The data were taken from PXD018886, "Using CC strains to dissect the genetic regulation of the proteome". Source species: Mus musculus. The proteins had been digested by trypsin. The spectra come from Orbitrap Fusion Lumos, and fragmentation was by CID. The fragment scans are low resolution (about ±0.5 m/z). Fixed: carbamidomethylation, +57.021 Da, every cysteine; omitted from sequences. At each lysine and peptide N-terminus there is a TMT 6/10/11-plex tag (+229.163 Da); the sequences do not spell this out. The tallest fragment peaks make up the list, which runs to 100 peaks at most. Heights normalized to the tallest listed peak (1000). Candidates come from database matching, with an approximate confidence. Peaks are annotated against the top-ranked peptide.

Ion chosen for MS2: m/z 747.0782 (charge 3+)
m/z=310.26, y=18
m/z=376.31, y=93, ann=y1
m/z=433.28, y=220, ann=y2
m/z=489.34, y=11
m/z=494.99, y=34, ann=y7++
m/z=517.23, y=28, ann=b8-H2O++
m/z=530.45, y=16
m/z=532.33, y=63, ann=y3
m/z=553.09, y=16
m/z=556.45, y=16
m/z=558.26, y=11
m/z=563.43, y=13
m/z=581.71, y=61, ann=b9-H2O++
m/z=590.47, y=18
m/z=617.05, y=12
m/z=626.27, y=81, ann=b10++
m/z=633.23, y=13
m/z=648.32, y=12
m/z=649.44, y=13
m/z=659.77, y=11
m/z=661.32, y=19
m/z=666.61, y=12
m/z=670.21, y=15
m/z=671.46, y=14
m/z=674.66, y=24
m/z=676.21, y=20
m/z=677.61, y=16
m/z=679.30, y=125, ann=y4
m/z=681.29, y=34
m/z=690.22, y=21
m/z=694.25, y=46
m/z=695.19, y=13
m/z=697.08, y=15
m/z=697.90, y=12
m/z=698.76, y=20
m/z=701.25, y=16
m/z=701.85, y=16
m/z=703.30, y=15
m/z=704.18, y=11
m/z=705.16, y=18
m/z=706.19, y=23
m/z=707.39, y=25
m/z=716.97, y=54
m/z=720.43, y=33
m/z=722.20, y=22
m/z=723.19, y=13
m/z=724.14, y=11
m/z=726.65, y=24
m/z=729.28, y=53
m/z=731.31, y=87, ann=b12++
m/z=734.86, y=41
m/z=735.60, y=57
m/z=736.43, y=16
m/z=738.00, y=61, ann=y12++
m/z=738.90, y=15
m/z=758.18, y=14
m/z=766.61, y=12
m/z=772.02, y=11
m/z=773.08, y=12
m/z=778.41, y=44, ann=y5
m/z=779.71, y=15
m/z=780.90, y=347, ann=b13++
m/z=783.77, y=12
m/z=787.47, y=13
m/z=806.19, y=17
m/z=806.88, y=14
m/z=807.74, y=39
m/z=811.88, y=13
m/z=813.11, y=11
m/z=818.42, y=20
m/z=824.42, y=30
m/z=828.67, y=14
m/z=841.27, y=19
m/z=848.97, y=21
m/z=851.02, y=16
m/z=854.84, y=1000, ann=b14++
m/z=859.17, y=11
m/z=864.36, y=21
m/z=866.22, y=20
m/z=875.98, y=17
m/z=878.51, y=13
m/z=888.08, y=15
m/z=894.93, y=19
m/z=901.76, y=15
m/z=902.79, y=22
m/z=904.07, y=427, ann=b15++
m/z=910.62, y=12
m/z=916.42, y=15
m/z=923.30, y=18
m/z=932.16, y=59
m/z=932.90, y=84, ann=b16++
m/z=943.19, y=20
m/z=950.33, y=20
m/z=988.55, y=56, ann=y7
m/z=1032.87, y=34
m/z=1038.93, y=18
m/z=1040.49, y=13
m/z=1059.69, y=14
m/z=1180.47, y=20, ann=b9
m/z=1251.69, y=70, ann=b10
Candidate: YMGSPNATEAPLVFVGK
Confidence in the match: secure
Molecular formula: C97[13C]8H165N21[15N]2O28S | Calculated mass: 2238.2124 Da | Matched intensity: 64% | Bonds covered: 8 of 16 | Taxon: Mus musculus | Termini: one end was not made by the enzyme | Order not fixed by the main ion series: Y1-P5, N6-E9, P11-L12